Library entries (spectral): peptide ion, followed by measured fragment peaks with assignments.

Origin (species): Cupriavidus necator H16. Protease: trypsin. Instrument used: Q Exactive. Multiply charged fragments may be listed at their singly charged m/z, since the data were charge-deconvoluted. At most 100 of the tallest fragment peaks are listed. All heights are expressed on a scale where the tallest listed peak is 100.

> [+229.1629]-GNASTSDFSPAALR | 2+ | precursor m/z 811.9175
```
(110.072 2)
(112.088 2) immonium R-NH3
(115.088 1)
(116.072 2)
(120.082 6) immonium F
(136.077 2)
(141.103 2)
(143.119 2)
(156.114 1)
(157.109 1) y1-H2O
(157.134 1)
(158.093 4) y1-NH3
(159.092 1)
(169.098 5)
(173.151 4)
(175.120 19) y1
(185.129 2)
(186.154 3)
(230.172 24) tag ion
(231.099 1)
(240.136 6) int PAA
(247.197 1)
(252.099 1)
(256.131 2) int SPA
(259.198 1) a1
(270.110 1)
(271.176 3) y2-NH3
(287.195 5) b1
(301.245 1)
(327.167 1) int SPAA
(329.239 2)
(342.215 2) y3-NH3
(345.198 2)
(351.168 3)
(353.219 2) int PAAL
(356.214 2)
(369.179 5)
(373.242 2) a2
(374.225 4)
(376.278 4)
(401.236 5) b2
(444.279 4) a3
(472.273 4) b3
(476.309 1)
(510.306 3) y5-NH3
(527.332 4) y5
(531.310 1) a4
(542.296 1)
(559.304 6) b4
(614.363 2) y6
(631.341 2)
(660.354 2) b5
(729.372 1) b6-H2O
(747.383 2) b6
(761.433 22) y7
(789.908 1)
(790.418 2)
(794.405 3)
(802.921 2) p-H2O²⁺
(862.412 17) b7
(877.458 2)
(918.466 1)
(963.497 2) y9
(981.483 1) a8
(1009.482 5) b8
(1064.538 2) y10
(1068.515 2) a9
(1078.501 5) b9-H2O
(1096.512 10) b9
(1151.570 3) y11
(1222.607 3) y12
(1264.607 1) b11
(1335.631 1) b12
(1336.651 3) y13
(1393.668 3)
(1449.703 4)
(1451.702 2)
(1465.813 1)
(1467.718 33)
(1592.820 3)
(1605.816 7)
(1622.836 100) p
```
Certainty: 0.99

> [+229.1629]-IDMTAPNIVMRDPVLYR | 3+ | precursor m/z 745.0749
```
(101.072 9)
(102.056 9)
(104.054 3) immonium M
(110.072 12)
(112.088 7) immonium R-NH3
(115.087 5)
(116.071 5)
(120.082 21)
(136.076 33) immonium Y
(141.103 5)
(143.119 7)
(147.113 3)
(158.093 8) y1-NH3
(159.092 5)
(159.113 4)
(165.078 4)
(167.093 5)
(169.098 7)
(169.134 8)
(173.150 9)
(175.120 42) y1
(183.088 7)
(183.150 7)
(186.154 7)
(197.129 10)
(199.181 10)
(201.088 4)
(201.124 4)
(211.145 5)
(212.104 14)
(215.140 4)
(216.099 8)
(227.176 11)
(230.171 71) tag ion
(244.130 5)
(249.161 5)
(272.122 5)
(283.140 10) int APN
(284.125 10)
(301.245 4)
(310.214 4) int PVL
(315.260 9) a1
(321.157 5) y2-NH3
(325.189 5) int PNI
(329.241 8)
(343.162 4)
(343.255 9) b1
(356.219 5)
(376.277 38)
(397.209 6)
(442.323 12)
(458.283 18) b2
(473.329 5)
(489.360 5)
(507.318 15)
(541.392 18)
(560.397 3)
(562.357 4)
(578.355 30)
(631.366 5) y10²⁺
(640.461 12)
(647.389 60) y5
(672.361 5) b4-H2O
(676.398 5)
(690.372 9) b4
(691.438 14)
(697.481 10)
(727.436 5)
(741.445 4)
(761.408 21) b5
(799.507 4)
(811.525 19)
(812.511 19)
(854.501 7)
(948.514 4) b15²⁺
(962.587 4)
(972.501 10) b7
(979.616 3)
(980.605 3)
(1039.553 5)
(1129.537 3)
(1131.600 5) y9-NH3
(1340.698 6)
(1431.704 7)
(1455.778 4) y12-NH3
(1471.795 7) b11
(1487.791 9)
(1514.842 9)
(1554.823 4)
(1586.824 28) b12
(1754.948 6) a14
(1764.958 11) b14-H2O
(1775.928 12) y15
(1782.950 6) b14
(1890.949 5) y16
(2060.094 10)
(2063.059 5)
(2079.084 22)
(2215.212 17)
(2233.201 100) p
```
Certainty: 0.99